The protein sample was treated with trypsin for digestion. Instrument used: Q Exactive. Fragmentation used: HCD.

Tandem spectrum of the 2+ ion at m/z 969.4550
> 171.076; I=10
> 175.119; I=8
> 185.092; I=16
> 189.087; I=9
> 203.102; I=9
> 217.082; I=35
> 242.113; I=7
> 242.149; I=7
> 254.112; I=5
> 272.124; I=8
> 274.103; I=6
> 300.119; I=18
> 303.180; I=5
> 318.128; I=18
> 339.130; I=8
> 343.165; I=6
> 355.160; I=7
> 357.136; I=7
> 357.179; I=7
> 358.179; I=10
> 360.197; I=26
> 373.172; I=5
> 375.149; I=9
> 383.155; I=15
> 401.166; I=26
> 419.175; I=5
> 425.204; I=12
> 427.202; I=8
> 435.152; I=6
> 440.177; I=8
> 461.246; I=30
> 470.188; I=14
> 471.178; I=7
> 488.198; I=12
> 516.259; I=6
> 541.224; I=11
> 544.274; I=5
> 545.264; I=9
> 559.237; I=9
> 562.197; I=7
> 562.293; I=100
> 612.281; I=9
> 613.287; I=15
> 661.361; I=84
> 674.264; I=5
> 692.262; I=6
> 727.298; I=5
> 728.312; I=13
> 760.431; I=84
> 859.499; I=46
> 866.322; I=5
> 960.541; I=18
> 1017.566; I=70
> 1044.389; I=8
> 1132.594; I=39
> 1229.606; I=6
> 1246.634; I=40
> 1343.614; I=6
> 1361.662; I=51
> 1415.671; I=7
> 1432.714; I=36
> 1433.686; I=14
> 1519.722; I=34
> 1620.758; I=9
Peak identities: y1 at 175.119; internal-TT-18 at 185.092; a2 at 189.087; internal-TT at 203.102; b2 at 217.082; internal-SAD at 274.103; b3-18 at 300.119; y3 at 303.180; b3 at 318.128; y4 at 360.197; internal-N[Deamidated]GTV at 373.172; internal-TSAD at 375.149; b4-18 at 401.166; b4 at 419.175; y5 at 461.246; b5-18 at 488.198; y6-18 at 544.274; y6-17 at 545.264; b6-18 at 559.237; y6 at 562.293; y7 at 661.361; b7-18 at 674.264; b7 at 692.262; y8 at 760.431; y9 at 859.499; y10 at 960.541; y11 at 1017.566; y12 at 1132.594; y13-17 at 1229.606; y13 at 1246.634; y14 at 1361.662; y15-17 at 1415.671; y15 at 1432.714; y16 at 1519.722; y17 at 1620.758
Assignment: TDTTSADNN[Deamidated]GTVVVTTGGAR
Assignment confidence: firm
PTMs: deamidation on N9; Precursor error: -1.0 ppm; Share of listed intensity explained: 78%